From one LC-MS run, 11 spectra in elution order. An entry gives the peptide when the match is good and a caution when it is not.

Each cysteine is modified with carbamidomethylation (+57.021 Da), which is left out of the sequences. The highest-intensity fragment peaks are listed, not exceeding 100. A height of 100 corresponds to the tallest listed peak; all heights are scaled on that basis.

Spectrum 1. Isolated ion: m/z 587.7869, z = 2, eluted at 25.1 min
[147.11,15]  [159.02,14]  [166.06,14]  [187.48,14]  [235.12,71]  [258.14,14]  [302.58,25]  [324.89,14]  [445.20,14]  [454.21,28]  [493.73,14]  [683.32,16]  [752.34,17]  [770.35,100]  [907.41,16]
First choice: VAPHSFTCQK
Probability: 85%
Theoretical neutral mass: 1173.5601 Da
Precursor mass error: -0.7 ppm
Share of listed intensity explained: 79%
Cleavages seen: 4 of 9
Source protein: Nodal modulator 1 (KK1_030785, A0A151RYF3)
Location: 840-849
Peak annotations:
mz,ion
770.35,y6
235.12,internal PH
454.21,y7++
752.34,y6-H2O
907.41,y7
683.32,y5
147.11,y1
445.20,y7-H2O++
493.73,y8-H2O++
258.14,y2-NH3

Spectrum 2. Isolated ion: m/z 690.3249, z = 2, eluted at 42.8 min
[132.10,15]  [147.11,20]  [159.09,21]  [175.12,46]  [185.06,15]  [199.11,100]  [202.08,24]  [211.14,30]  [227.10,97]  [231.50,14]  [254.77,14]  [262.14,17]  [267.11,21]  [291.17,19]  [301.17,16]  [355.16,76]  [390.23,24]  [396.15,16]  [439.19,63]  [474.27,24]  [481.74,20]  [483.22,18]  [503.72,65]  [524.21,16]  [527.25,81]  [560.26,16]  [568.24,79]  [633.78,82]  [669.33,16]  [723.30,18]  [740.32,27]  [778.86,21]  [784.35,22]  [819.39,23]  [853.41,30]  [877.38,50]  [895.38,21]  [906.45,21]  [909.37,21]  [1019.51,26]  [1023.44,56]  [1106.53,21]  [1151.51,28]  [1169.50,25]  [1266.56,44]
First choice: IPEQQDAAHEEL
Probability: 95%
Theoretical neutral mass: 1378.6365 Da
Precursor mass error: -0.9 ppm
Share of listed intensity explained: 36%
Cleavages seen: 7 of 11
Source protein: Purple acid phosphatase (KK1_010354, A0A151TVN7)
Location: 424-435
Peak annotations:
mz,ion
633.78,y11++
527.25,y4
355.16,internal PEQ
1023.44,y9-NH3
1266.56,y11
853.41,b8
211.14,b2
1169.50,y10
784.35,y7
895.38,y8-NH3
483.22,internal PEQQ
560.26,b10++
396.15,internal HEE
669.33,y6
132.10,y1

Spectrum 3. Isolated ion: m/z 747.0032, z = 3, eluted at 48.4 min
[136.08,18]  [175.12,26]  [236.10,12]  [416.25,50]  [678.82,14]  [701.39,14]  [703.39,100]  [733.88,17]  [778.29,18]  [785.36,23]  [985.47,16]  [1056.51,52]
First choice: SNDDKMSEYIASLNHEETR
Probability: 90%
Theoretical neutral mass: 2237.9859 Da
Precursor mass error: +0.8 ppm
Share of listed intensity explained: 38%
Cleavages seen: 4 of 18
Source protein: Porphobilinogen deaminase, chloroplastic (KK1_021668, A0A151TLW9)
Location: 251-269
Peak annotations:
mz,ion
1056.51,y9
175.12,y1
785.36,y6
136.08,imm(Y)
985.47,y8

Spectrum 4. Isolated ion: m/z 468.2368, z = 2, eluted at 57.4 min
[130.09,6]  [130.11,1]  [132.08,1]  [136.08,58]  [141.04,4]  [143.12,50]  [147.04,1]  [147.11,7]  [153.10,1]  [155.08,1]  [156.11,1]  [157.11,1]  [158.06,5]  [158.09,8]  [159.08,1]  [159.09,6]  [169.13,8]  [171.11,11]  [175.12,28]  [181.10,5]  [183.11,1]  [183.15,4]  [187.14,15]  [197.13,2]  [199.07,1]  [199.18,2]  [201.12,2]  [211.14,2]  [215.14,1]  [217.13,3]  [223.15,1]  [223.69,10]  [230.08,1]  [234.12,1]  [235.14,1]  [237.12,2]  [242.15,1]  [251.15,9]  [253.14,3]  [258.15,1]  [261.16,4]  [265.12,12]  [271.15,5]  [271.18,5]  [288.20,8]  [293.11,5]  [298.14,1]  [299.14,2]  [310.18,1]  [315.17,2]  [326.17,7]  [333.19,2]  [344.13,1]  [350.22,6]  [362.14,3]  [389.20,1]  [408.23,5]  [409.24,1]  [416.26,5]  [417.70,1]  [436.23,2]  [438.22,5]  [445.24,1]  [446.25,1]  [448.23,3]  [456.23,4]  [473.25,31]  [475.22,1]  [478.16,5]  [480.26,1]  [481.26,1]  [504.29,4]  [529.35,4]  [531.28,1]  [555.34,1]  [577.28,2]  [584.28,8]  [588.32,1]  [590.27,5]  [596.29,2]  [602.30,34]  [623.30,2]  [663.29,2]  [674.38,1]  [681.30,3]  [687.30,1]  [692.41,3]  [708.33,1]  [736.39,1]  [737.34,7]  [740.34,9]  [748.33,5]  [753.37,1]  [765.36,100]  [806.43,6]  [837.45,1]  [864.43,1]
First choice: no reliable match

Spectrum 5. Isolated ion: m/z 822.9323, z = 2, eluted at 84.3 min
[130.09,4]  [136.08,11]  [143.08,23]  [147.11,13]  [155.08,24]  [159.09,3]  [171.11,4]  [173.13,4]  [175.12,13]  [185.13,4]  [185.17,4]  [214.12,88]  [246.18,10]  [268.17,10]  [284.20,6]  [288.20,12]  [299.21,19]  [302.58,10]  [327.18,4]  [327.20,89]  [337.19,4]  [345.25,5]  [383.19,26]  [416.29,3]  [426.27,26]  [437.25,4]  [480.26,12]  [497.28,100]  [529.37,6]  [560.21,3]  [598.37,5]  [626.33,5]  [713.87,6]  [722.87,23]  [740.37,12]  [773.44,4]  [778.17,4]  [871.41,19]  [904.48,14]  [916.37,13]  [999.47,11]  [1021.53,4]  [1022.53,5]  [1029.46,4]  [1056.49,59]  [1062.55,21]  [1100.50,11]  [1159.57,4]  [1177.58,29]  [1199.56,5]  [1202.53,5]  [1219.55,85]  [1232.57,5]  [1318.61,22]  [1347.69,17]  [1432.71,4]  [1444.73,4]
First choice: LSPGLDGTMEDLAVVK
Probability: 99%
Theoretical neutral mass: 1643.8440 Da
Precursor mass error: +3.7 ppm
Share of listed intensity explained: 18%
Cleavages seen: 11 of 15
Source protein: galactinol--sucrose galactosyltransferase (KK1_030786, A0A151RYG1)
Location: 357-372
Peak annotations:
mz,ion
1177.58,y11
722.87,y14++
1062.55,y10
1347.69,y13
904.48,y8
147.11,y1
246.18,y2
713.87,y14-H2O++
529.37,y5
345.25,y3
173.13,a2
130.09,y1-NH3
1159.57,y11-H2O
1444.73,y14
773.44,y7
337.19,b4-H2O
416.29,y4

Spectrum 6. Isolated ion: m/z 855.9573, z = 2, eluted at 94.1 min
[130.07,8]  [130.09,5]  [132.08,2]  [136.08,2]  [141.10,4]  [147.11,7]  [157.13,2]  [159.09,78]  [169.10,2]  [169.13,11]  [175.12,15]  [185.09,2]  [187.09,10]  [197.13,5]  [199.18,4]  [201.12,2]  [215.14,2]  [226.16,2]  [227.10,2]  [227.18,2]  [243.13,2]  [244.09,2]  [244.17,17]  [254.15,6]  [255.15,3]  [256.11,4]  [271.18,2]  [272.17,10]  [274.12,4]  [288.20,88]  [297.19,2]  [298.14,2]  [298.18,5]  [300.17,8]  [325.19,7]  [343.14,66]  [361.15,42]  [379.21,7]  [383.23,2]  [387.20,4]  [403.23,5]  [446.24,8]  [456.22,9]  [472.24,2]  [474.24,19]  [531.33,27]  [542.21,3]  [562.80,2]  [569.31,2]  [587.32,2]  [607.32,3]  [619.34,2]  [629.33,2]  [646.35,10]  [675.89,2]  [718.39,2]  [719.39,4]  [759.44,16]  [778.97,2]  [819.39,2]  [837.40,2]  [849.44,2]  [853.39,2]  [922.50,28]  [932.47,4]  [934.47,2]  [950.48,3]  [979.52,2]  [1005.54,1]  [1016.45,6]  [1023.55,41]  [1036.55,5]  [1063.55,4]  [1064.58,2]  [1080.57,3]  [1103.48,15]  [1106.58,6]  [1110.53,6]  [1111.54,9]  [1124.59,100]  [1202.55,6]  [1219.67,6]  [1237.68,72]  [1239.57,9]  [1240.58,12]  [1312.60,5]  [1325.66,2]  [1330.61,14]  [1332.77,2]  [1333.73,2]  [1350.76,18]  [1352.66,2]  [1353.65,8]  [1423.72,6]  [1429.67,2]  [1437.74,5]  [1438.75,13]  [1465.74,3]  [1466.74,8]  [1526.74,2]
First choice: unassigned

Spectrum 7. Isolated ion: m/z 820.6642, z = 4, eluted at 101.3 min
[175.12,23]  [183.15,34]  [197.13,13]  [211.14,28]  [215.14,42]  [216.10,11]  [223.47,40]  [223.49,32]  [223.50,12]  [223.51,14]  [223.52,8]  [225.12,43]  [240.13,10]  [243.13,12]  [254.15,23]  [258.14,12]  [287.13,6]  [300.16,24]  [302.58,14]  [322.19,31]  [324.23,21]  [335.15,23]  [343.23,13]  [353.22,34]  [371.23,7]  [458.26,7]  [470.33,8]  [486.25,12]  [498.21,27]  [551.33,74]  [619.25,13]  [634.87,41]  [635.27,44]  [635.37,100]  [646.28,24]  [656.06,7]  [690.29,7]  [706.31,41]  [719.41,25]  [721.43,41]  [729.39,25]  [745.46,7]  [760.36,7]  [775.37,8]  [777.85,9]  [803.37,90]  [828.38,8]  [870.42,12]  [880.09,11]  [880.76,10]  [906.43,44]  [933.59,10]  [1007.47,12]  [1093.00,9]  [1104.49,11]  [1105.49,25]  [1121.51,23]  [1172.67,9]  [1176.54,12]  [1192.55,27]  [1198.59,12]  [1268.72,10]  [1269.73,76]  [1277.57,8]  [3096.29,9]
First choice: none found

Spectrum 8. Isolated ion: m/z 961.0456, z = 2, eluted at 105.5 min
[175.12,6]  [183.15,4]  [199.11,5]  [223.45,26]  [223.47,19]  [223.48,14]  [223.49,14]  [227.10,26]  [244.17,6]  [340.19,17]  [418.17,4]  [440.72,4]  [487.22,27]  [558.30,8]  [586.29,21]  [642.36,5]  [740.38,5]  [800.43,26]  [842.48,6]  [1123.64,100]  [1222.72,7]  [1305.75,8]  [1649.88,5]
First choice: no reliable match

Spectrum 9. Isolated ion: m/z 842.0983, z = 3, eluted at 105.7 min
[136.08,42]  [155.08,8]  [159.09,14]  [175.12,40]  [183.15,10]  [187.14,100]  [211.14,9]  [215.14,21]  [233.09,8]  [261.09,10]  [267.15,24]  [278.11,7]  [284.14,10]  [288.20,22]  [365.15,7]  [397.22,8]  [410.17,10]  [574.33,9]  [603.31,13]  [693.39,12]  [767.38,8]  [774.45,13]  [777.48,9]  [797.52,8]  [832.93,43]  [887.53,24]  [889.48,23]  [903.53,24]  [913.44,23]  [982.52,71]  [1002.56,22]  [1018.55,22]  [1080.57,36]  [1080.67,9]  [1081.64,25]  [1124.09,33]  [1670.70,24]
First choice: unknown

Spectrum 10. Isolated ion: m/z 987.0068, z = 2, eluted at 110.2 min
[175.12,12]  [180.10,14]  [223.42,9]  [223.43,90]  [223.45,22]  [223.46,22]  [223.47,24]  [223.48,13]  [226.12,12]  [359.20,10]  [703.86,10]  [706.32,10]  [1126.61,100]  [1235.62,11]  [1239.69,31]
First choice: LM(ox)CEALIPLLELSDSPR
Probability: 90%
Theoretical neutral mass: 1972.0009 Da
Precursor mass error: -1.0 ppm
Share of listed intensity explained: 39%
Cleavages seen: 4 of 16
Source protein: Short-chain dehydrogenase/reductase (KK1_019006, A0A151TBH9)
Location: 145-161
Peak annotations:
mz,ion
1126.61,y10
1239.69,y11
175.12,y1
359.20,y3

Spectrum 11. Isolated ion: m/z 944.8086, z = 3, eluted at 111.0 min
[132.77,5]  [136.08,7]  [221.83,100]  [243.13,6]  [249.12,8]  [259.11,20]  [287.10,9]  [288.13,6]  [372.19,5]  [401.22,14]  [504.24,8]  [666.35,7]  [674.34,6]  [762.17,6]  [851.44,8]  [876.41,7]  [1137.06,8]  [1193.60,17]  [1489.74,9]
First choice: EFGIIDEVIDQRPMTLVSDAVGNEGK
Probability: 60%
Peak annotations:
mz,ion
259.11,b2-H2O
1193.60,b22++
851.44,y16++
504.24,y5
249.12,a2
1137.06,y21++
876.41,y9
674.34,y7

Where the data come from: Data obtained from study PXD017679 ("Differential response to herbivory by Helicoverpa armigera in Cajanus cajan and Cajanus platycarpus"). The origin of the sample is Cajanus cajan. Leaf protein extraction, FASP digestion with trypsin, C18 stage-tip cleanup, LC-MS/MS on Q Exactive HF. The sample: material: leaf. Protein cleavage by trypsin. Instrument for these spectra: Q Exactive HF.